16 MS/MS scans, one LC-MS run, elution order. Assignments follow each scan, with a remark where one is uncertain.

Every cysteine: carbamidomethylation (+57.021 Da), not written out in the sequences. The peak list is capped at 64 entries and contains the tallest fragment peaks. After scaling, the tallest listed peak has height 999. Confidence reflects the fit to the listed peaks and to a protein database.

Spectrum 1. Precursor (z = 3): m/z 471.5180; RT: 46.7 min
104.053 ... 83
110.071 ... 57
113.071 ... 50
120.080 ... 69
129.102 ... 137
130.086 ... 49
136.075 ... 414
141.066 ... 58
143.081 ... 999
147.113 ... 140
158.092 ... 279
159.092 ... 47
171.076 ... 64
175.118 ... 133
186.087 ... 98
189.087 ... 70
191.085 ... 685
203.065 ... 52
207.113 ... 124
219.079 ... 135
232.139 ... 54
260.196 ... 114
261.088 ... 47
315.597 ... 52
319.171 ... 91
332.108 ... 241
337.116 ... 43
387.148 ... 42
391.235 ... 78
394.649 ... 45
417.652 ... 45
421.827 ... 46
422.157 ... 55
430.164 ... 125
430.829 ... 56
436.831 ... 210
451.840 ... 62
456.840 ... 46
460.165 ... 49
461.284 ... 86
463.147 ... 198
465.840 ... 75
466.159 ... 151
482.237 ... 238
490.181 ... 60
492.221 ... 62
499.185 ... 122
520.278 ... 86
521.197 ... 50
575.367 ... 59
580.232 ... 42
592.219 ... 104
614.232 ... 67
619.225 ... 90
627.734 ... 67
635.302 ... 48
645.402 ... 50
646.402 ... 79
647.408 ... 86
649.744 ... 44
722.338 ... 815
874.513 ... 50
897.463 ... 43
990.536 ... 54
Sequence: NAADYTAADYSGR plus a calcium ion in place of two protons (+37.947 Da), site not determined (prob. 0.75)
Ions assigned: y1 175.118; y2 232.139; y3 319.171; y4 482.237; y9^2+ 521.197; y11^2+ 614.232; y12^2+ 649.744; b2 186.087; b6-17 619.225; a2 158.092; prec-17^3+ 465.840; Y immonium 136.075

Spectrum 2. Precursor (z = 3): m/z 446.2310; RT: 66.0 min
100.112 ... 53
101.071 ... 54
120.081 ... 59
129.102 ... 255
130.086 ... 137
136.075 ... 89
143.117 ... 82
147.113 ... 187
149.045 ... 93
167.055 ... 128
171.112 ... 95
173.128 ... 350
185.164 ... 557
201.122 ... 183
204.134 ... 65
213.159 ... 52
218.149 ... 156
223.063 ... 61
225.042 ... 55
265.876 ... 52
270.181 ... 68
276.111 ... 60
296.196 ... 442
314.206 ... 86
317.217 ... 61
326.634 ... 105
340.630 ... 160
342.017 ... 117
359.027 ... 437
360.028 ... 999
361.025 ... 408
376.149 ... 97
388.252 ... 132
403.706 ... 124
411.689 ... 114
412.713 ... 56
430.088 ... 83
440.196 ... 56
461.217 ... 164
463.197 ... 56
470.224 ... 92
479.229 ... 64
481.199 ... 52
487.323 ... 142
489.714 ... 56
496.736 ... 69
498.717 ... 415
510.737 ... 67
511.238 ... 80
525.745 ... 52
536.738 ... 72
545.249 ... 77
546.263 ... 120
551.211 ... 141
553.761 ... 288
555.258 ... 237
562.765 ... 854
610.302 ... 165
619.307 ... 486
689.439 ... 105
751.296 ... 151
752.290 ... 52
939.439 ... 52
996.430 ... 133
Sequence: VIGQDEAVVAVAK, carrying a calcium ion in place of two protons (+37.947 Da) at an undetermined site (prob. 0.90)
Ions assigned: y1 147.113; y2 218.149; y3 317.217; y4 388.252; y5 487.323; y9 939.439; y9^2+ 470.224; y11^2+ 562.765; y12^2+ 619.307; b2 213.159; b3 270.181; b5 551.211; b7 751.296; y1-18 129.102; y1-17 130.086; y2-17 201.122; y9-18^2+ 461.217; y10-17^2+ 525.745; y11-18^2+ 553.761; y12-18^2+ 610.302; a2 185.164; Q immonium 101.071

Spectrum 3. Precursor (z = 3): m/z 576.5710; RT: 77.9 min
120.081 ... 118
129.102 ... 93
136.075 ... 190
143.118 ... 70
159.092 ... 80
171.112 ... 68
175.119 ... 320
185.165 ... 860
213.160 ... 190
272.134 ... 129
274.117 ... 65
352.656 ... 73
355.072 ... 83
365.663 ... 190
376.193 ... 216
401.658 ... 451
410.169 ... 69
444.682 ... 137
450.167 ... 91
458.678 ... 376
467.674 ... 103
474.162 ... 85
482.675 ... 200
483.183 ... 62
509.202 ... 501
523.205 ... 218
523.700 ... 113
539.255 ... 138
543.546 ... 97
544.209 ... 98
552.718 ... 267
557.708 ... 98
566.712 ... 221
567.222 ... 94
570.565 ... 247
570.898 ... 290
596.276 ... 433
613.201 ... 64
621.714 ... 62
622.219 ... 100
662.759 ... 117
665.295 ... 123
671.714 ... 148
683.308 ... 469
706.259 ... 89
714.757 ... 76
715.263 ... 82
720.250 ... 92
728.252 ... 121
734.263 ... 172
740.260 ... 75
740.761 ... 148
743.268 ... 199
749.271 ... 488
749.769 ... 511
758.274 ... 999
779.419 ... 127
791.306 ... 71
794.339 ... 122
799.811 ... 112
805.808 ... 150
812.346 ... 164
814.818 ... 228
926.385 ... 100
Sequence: VISWYDNESGYSNR with a calcium ion in place of two protons (+37.947 Da); the site is not settled (prob. 0.90)
Ions assigned: y1 175.119; y3 376.193; y4 539.255; y5 596.276; y6 683.308; y7 812.346; y8 926.385; y10^2+ 621.714; y11^2+ 714.757; y12^2+ 758.274; y13^2+ 814.818; y13^3+ 543.546; b2 213.160; y2-17 272.134; y6-18 665.295; y7-18 794.339; y10-17^2+ 613.201; y12-18^2+ 749.271; y12-17^2+ 749.769; y13-18^2+ 805.808; a2 185.165; prec-18^3+ 570.565; prec-17^3+ 570.898; SW internal 274.117; Y immonium 136.075; W immonium 159.092; y11^2+ M+1 715.263

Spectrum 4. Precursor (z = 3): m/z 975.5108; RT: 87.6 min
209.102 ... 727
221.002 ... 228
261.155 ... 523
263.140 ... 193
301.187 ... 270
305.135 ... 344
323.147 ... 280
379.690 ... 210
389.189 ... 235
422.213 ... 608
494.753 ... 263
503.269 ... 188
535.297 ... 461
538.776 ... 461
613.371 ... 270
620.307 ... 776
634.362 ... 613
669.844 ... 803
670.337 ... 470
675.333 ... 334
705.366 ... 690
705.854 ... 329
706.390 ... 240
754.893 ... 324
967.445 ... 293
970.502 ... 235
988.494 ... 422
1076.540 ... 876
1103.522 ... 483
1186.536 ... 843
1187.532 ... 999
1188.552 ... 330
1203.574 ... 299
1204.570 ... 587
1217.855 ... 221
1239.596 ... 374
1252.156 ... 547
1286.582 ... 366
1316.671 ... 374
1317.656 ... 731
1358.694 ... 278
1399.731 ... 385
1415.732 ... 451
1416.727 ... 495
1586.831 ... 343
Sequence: HANVIVAGDQAYVAVVLTN[Deamidated]GQKGEVENK (prob. 0.99)
Ions assigned: y2 261.155; y6 675.333; y9 988.494; y9^2+ 494.753; y10 1103.522; y11 1204.570; y12 1317.656; y13 1416.727; y15 1586.831; y24^2+ 1252.156; y26^2+ 1358.694; b2 209.102; b3 323.147; b4 422.213; b5 535.297; b6 634.362; b11 1076.540; b11^2+ 538.776; b12 1239.596; b12^2+ 620.307; b13^2+ 669.844; b14^2+ 705.366; b15^2+ 754.893; y9-18 970.502; y11-17 1187.532; b3-18 305.135; YV internal 263.140

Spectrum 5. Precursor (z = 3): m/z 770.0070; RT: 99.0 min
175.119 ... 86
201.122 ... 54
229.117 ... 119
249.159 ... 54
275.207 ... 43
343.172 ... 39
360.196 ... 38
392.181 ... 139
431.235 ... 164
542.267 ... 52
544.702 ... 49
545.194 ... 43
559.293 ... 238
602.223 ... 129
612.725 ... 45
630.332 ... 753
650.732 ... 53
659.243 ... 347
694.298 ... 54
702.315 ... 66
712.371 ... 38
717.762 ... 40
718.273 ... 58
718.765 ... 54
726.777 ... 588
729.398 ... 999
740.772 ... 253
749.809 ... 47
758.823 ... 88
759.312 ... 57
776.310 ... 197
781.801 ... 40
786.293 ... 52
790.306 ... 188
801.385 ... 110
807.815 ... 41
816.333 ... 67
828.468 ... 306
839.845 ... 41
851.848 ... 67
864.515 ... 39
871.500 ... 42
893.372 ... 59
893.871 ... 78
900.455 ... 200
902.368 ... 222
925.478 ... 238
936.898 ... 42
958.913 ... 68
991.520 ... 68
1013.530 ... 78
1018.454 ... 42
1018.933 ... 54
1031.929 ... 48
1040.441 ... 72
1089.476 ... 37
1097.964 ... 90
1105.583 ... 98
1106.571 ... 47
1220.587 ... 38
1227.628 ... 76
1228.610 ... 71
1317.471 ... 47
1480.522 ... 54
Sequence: IDYLTADEEDNYVVAQANAR with a calcium ion in place of two protons (+37.947 Da) (unlocalised) (prob. 0.90)
Ions assigned: y1 175.119; y3 360.196; y4 431.235; y5 559.293; y6 630.332; y7 729.398; y8 828.468; y9 991.520; y10 1105.583; y11 1220.587; y12^2+ 694.298; y13^2+ 758.823; y14^2+ 816.333; y15^2+ 851.848; y16^2+ 902.368; y17^2+ 958.913; y18^2+ 1040.441; y19^2+ 1097.964; b2 229.117; b3 392.181; b11 1317.471; b12 1480.522; y3-17 343.172; y5-17 542.267; y7-17 712.371; y13-18^2+ 749.809; y14-17^2+ 807.815; y16-18^2+ 893.372; y16-17^2+ 893.871; y18-17^2+ 1031.929; a2 201.122

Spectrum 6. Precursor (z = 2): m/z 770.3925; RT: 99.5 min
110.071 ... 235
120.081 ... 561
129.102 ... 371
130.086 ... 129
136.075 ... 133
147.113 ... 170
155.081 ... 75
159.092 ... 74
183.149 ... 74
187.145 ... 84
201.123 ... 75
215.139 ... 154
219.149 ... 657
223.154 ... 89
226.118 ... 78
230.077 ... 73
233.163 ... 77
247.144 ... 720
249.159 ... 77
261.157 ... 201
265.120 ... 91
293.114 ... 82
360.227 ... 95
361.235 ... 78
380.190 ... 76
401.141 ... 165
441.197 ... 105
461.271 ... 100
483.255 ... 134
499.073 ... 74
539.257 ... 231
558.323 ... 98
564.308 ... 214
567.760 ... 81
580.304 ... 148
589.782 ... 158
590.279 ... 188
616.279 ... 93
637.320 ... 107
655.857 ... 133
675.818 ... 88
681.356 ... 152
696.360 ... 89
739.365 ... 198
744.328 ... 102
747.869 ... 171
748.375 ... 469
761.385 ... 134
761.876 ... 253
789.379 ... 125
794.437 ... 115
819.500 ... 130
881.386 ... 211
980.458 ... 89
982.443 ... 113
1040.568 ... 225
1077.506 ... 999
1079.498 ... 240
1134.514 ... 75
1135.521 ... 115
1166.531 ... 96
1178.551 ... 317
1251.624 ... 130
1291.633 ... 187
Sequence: no peptide assigned

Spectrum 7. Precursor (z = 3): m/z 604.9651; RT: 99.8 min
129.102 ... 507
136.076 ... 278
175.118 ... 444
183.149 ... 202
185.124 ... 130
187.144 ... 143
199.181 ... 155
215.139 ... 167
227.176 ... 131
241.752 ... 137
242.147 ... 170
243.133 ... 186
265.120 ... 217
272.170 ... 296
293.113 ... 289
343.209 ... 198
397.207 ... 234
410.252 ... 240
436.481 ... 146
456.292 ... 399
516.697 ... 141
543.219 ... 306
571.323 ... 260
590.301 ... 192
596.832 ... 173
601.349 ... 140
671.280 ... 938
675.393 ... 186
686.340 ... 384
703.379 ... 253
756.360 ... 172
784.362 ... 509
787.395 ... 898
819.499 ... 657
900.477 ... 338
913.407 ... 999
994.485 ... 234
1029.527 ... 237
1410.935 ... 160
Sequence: M[Oxidation]AVQD[Dehydrated]AGLEITDDIAPR (prob. 0.85)
Ions assigned: y1 175.118; y2 272.170; y3 343.209; y4 456.292; y5 571.323; y6 686.340; y7 787.395; y8 900.477; y9 1029.527; b5 543.219; b7 671.280; b8 784.362; b9 913.407; IT-28 internal 187.144; IT internal 215.139; LE internal 243.133; DIAP internal 397.207

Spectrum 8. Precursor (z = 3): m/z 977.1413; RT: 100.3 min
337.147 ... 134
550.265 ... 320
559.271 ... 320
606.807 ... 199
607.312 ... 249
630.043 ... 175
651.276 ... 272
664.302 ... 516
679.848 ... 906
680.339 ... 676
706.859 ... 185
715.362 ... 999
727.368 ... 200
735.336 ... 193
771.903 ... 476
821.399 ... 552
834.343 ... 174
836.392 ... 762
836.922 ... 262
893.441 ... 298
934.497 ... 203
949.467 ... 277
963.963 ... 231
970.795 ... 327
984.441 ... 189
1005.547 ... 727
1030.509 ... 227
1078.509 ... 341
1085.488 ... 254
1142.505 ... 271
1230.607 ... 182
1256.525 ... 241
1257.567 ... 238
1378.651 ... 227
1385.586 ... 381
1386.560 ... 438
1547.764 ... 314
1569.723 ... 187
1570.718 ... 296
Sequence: EHLRDIEHSLQAIENGTYGICEASGK picked at isotope +2 (prob. 0.90)
Ions assigned: y6 651.276; y9 984.441; y10 1085.488; y11 1142.505; y13 1385.586; y15 1569.723; y18^2+ 949.467; b7 893.441; b8 1030.509; b9^2+ 559.271; b10 1230.607; b11^2+ 679.848; b12^2+ 715.362; b13^2+ 771.903; b9-18^2+ 550.265; b10-18^2+ 606.807; b10-17^2+ 607.312; b12-17^2+ 706.859; b17-17^2+ 963.963; prec-17^3+ 970.795; y15 M+1 1570.718

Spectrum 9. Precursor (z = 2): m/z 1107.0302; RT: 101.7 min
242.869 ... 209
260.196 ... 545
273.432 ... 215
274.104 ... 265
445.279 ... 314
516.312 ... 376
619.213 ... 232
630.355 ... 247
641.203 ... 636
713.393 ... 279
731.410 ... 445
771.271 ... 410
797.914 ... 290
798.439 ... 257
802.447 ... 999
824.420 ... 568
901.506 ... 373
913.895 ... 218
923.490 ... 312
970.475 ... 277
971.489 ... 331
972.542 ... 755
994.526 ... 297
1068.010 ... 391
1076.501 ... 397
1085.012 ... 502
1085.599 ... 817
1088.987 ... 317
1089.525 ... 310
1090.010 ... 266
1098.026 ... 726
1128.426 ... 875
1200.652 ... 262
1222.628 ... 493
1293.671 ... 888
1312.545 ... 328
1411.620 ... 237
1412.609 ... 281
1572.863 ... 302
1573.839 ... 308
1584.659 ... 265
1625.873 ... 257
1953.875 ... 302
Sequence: SGETEDSTIADIAVATNAGQIK with a sodium ion in place of a proton (+21.982 Da); the site is not settled (prob. 0.90)
Ions assigned: y2 260.196; y4 445.279; y5 516.312; y6 630.355; y7 731.410; y8 802.447; y9 901.506; y10 972.542; y12 1200.652; y16 1572.863; y19^2+ 970.475; b3 274.104; b6 641.203; b11 1128.426; b13 1312.545; b14 1411.620; b20 1953.875; y7-18 713.393; prec-18^2+ 1098.026

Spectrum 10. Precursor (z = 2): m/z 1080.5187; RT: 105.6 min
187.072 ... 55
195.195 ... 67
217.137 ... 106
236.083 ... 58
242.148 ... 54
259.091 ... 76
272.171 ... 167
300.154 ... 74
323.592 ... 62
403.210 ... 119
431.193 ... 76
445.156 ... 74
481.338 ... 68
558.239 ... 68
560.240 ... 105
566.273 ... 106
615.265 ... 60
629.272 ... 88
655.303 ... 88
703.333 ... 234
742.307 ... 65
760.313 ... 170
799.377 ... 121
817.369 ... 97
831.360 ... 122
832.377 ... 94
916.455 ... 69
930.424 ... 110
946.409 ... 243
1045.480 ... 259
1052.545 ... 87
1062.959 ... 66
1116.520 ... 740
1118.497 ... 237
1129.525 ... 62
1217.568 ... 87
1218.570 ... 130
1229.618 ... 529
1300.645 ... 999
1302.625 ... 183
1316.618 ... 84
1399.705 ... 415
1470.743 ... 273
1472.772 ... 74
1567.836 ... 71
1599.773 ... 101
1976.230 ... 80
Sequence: MLGEEEAVAIAVNEHYMPR picked at isotope +1 (prob. 0.99)
Ions assigned: y2 272.171; y3 403.210; y4 566.273; y5 703.333; y6 832.377; y7 946.409; y8 1045.480; y9 1116.520; y10 1229.618; y11 1300.645; y12 1399.705; y13 1470.743; y14 1599.773; b4 431.193; b5 560.240; b7 760.313; b9 930.424; b7-18 742.307; a2 217.137; GE internal 187.072; AVA internal 242.148; EE internal 259.091; LGE internal 300.154; GEEE internal 445.156

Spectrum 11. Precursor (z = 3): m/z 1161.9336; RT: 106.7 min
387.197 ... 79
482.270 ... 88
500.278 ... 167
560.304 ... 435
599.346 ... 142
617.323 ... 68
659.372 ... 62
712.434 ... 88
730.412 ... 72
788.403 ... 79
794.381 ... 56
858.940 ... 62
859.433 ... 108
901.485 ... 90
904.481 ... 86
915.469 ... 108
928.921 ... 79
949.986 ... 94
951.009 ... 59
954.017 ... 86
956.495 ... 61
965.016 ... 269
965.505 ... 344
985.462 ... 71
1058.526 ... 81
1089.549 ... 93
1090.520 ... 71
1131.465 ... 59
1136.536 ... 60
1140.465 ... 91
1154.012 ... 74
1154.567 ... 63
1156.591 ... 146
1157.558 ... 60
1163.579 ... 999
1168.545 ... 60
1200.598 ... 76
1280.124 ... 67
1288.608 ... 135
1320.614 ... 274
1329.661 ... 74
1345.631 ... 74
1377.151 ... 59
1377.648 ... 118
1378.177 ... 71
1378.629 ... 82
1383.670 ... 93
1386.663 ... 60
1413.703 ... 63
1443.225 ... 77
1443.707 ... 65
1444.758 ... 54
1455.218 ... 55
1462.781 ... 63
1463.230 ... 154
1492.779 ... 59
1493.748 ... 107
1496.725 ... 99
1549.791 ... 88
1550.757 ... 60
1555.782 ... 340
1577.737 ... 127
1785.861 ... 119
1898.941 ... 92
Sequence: SGNKLVLNVGYSHPVEIVPEEGIEIEVPSQTK with a sodium ion in place of a proton (+21.982 Da); the site is not settled (prob. 0.40)
Ions assigned: y5 560.304; y6 659.372; y7 788.403; y8 901.485; y14 1555.782; y23^2+ 1280.124; y24^2+ 1329.661; y25^2+ 1386.663; y26^2+ 1443.225; y27^2+ 1492.779; b4 387.197; b5 500.278; b6 599.346; b7 712.434; b16^2+ 858.940; b17^2+ 915.469; b18^2+ 965.016; b27^2+ 1462.781; y25-17^2+ 1378.177; b5-18 482.270; b18-17^2+ 956.495

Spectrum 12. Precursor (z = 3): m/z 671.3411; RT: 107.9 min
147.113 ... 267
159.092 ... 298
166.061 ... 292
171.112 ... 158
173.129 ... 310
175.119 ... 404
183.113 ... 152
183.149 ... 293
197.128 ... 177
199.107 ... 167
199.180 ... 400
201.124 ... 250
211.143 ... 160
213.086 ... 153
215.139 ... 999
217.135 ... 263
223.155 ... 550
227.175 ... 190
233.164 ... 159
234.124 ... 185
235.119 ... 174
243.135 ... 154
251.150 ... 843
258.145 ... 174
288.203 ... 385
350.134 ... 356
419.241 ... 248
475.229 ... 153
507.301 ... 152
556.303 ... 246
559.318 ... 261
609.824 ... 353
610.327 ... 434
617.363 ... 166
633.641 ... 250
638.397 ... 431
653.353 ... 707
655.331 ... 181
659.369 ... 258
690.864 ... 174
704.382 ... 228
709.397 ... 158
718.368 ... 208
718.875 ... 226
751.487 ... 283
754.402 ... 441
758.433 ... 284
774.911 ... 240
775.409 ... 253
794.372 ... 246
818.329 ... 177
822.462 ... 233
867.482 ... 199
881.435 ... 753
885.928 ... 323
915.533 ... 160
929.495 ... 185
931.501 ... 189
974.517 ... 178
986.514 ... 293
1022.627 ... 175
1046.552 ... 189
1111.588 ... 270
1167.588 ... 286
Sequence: no peptide assigned

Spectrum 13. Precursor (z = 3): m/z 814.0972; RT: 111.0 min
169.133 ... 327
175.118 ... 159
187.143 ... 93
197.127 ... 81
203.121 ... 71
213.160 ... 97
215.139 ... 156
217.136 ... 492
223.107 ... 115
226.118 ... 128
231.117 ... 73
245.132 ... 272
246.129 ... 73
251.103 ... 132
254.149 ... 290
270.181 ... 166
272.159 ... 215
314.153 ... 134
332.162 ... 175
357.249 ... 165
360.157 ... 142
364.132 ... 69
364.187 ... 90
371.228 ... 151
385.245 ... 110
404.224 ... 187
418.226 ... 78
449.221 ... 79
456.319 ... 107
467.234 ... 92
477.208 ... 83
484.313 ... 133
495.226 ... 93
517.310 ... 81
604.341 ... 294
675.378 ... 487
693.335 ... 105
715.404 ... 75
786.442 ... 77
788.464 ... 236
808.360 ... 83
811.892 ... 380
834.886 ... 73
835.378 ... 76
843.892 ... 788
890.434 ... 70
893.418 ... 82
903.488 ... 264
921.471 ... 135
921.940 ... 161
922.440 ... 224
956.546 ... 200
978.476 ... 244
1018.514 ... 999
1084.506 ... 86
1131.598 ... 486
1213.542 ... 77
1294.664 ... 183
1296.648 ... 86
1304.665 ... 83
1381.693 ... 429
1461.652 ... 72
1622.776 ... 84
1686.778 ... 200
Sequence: LTGLVIGVPQTFEYLDKM[Oxidation]QDR picked at isotope +1 (prob. 0.90)
Ions assigned: y1 175.118; y5 693.335; y6 808.360; y8 1084.506; y9 1213.542; y11 1461.652; y13 1686.778; y13^2+ 843.892; y14^2+ 893.418; y15^2+ 921.940; y16^2+ 978.476; b2 215.139; b3 272.159; b4 385.245; b5 484.313; y13-64 1622.776; y13-64^2+ 811.892; y13-18^2+ 834.886; y13-17^2+ 835.378; b2-18 197.127; b3-18 254.149; a2 187.143; a4 357.249; a5 456.319; GLV internal 270.181; TGLV internal 371.228; y15^2+ M+1 922.440

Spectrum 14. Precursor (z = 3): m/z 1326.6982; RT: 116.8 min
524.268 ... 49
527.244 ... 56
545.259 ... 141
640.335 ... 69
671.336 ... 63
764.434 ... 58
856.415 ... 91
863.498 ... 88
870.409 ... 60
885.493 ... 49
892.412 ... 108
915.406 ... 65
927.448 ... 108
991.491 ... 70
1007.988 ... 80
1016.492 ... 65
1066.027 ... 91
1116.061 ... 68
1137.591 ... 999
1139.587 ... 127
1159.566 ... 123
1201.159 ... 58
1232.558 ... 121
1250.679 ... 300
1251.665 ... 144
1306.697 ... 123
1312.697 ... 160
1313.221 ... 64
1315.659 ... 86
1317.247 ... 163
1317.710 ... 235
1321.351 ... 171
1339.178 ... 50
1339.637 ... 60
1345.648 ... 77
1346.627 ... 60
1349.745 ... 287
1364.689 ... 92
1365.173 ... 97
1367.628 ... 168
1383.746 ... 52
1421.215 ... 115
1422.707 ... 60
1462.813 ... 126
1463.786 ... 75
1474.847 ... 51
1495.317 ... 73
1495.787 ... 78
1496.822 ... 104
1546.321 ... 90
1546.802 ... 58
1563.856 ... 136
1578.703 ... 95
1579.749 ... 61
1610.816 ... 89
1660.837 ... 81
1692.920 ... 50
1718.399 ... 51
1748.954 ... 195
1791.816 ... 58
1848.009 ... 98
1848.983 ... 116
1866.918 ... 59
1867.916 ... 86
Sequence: unidentified

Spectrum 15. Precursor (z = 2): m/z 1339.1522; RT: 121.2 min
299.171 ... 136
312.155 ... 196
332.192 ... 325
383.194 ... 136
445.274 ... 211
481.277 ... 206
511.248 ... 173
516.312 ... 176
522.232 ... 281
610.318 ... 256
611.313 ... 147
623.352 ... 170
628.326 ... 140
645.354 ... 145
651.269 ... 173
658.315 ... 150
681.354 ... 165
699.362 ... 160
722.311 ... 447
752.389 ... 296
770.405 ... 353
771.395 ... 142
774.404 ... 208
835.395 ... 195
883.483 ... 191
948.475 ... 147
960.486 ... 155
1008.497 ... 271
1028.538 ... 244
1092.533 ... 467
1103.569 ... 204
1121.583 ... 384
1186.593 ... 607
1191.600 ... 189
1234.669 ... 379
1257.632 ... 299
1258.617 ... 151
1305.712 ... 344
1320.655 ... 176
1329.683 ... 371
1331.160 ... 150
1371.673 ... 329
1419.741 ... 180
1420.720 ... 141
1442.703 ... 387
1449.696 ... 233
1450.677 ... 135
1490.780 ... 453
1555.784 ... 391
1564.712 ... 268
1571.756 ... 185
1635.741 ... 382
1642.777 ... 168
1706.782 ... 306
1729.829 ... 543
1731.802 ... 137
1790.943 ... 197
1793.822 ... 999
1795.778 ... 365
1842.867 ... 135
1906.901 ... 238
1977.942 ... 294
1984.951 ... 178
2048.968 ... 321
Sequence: ESIAQVAAISAADEEVGSLIAEAM[Oxidation]ER picked at isotope +1 (prob. 0.90)
Ions assigned: y4 522.232; y5 651.269; y6 722.311; y7 835.395; y8 948.475; y10 1092.533; y11 1191.600; y12 1320.655; y13 1449.696; y14 1564.712; y15 1635.741; y16 1706.782; y17 1793.822; y18 1906.901; y19 1977.942; y20 2048.968; b6 628.326; b7 699.362; b8 770.405; b9 883.483; y6-64 658.315; y7-64 771.395; y10-64 1028.538; y15-64 1571.756; y16-64 1642.777; y17-64 1729.829; b3-18 312.155; b4-18 383.194; b5-18 511.248; b6-18 610.318; b7-18 681.354; b8-18 752.389; AQV internal 299.171

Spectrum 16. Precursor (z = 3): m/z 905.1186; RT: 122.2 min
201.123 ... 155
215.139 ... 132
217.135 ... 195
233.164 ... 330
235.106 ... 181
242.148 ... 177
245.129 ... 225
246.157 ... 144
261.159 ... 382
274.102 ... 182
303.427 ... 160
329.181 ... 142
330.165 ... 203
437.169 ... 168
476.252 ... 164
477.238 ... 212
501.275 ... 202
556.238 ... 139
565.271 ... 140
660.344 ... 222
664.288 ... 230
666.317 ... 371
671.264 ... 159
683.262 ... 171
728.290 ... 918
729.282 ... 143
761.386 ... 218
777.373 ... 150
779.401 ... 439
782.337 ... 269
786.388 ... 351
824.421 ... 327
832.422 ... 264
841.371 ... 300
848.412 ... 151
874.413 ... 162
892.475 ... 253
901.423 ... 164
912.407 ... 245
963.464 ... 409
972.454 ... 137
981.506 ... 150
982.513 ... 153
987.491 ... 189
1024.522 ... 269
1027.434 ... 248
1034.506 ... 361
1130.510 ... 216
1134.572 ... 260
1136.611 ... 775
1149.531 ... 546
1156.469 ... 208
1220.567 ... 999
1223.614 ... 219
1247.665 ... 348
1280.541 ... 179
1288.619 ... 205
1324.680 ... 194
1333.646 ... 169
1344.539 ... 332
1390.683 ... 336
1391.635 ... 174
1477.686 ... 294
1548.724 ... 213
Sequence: SFLQEAGYSVGTFTSPFIITFNER picked at isotope +2 (prob. 0.90)
Ions assigned: y4 565.271; y5 666.317; y6 779.401; y7 892.475; y9 1136.611; y11 1324.680; b2 235.106; b4 476.252; y6-18 761.386

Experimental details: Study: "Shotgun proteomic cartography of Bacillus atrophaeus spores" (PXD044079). The sample material stems from Bacillus atrophaeus ATCC 9372. Conditions of this sample: strain: ATCC 9372; material: spores; extract: SDS-PAGE single band, trypsin digest. Protein cleavage by trypsin. Acquired on Q Exactive HF.